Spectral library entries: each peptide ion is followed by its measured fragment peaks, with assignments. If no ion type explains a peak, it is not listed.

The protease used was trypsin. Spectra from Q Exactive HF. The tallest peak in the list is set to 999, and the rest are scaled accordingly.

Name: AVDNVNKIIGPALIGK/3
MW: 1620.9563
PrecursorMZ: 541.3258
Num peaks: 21
129.10 704 y1-18
143.12 999 a2
147.11 99 y1
171.11 355 b2
186.12 108 y2-18
204.13 261 y2
226.12 170 int. GPA
230.08 199 int. DN
243.15 144 int. NK
299.70 143 y6(2+)
317.22 220 y3
339.20 138 int. IGPA
430.30 99 y4
452.29 126 int. PALIG
598.39 200 y6
655.41 583 y7
726.44 219 y14(2+)
741.39 129 b7
768.50 358 y8
854.47 244 b8
881.59 111 y9
Conf.: 99%

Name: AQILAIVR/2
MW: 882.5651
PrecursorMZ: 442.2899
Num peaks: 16
72.08 79 V immonium
86.10 364 L/I immonium
172.11 43 a2
175.12 150 y1
183.08 364 b2-17
199.18 59 int. IL-28
200.10 999 b2
227.17 33 int. IL
257.16 47 y2-17
274.19 35 y2
298.21 42 int. ILA
313.19 112 b3
387.27 87 y3
458.31 331 y4
571.39 596 y5
684.48 474 y6
Conf.: 99%

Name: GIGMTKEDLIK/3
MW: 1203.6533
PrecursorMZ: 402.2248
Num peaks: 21
84.08 120 K-17 immonium
86.10 459 L/I immonium
104.05 57 M immonium
129.10 248 y1-18
130.09 163 y1-17
143.12 999 a2
147.11 265 y1
161.07 103 int. GM-28
171.11 133 b2
189.07 54 int. GM
230.15 46 int. TK
260.20 46 y2
358.16 31 int. EDL
373.28 34 y3
423.75 101 y7(2+)
508.78 44 y9-18(2+)
517.78 190 y9(2+)
599.34 29 y5-18
617.35 64 y5
745.45 59 y6
846.49 98 y7
Conf.: 99%

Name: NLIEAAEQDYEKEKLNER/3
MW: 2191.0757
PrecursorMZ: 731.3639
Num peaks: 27
175.12 126 y1
200.14 999 a2
215.14 64 int. IE-28
228.13 518 b2
243.13 95 int. IE
314.17 59 int. IEA
341.22 255 b3
418.21 70 y3
531.29 100 y4
604.82 74 y9(2+)
659.38 88 y5
717.85 67 y11-17(2+)
726.35 94 y11(2+)
781.87 56 y12-18(2+)
782.37 65 y12-17(2+)
788.42 118 y6
790.89 161 y12(2+)
826.40 280 y13(2+)
861.92 621 y14(2+)
916.53 115 y7
917.43 267 y15-18(2+)
926.44 795 y15(2+)
974.47 69 y16-17(2+)
982.98 688 y16(2+)
1045.56 98 y8
1208.62 119 y9
1323.64 79 y10
Conf.: 99%

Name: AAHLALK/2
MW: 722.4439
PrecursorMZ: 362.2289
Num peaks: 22
84.08 507 K-17 immonium
86.10 494 L/I immonium
110.07 479 H immonium
115.09 403 a2
129.10 723 y1-18
130.09 578 y1-17
143.08 201 b2
147.11 740 y1
209.10 96 int. AH
251.15 224 int. HL
260.20 121 y2
262.13 89 b3-18
280.14 321 b3
291.19 999 y5(2+)
322.19 224 int. AHL
326.71 351 y6(2+)
331.23 170 y3
393.22 223 b4
435.27 122 int. HLAL
444.32 276 y4
464.26 404 b5
581.37 181 y5
Conf.: 99%